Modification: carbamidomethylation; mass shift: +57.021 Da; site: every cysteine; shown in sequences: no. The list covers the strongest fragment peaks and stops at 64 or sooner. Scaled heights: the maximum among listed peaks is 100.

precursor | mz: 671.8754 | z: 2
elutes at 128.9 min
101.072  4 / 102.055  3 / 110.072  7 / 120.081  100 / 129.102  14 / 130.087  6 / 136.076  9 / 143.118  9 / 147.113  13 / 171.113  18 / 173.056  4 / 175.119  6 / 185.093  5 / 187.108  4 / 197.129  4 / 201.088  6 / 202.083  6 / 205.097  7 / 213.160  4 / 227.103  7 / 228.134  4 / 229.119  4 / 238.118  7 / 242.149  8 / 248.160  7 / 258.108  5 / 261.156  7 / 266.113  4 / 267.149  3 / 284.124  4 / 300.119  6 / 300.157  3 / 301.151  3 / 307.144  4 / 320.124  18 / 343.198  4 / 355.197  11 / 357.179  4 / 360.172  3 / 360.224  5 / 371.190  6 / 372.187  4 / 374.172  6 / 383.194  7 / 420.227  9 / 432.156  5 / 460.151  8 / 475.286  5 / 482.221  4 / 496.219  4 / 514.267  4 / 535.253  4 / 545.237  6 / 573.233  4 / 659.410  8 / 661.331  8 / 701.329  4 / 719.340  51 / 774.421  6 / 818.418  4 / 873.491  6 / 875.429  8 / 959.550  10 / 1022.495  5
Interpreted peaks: {"imm(E)": 102.055, "y_1-H2O": 129.102, "y_1-NH3": 130.087, "a_2": 143.118, "y_1": 147.113, "b_2": 171.113, "b_3": 242.149, "y_2": 261.156, "y_3-NH3": 343.198, "y_3": 360.224, "b_4": 371.190, "y_5": 661.331, "y_6": 774.421, "y_7": 873.491}
Leading candidate: LGAEVVIWDVNK (99%)
Modified residues: none; Calculated monoisotopic mass: 1341.7293 Da; Precursor error: +5.2 ppm; Cleavages seen: 9 of 11; Residues whose order the peaks leave open: L1-G2, W8-D9
Probable co-eluting peptide: DGFFGVPSDCLK (2+), giving b_2 173.056, b_3 320.124, y_3 420.227, y_4 535.253, y_6 719.340, y_8 875.429, y_9 1022.495

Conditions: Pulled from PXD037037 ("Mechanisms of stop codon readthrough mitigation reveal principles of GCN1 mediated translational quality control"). Species listed for the study: Caenorhabditis elegans and Homo sapiens. Proteolysis: trypsin. MS instrument: Q Exactive HF | fragmentation: HCD.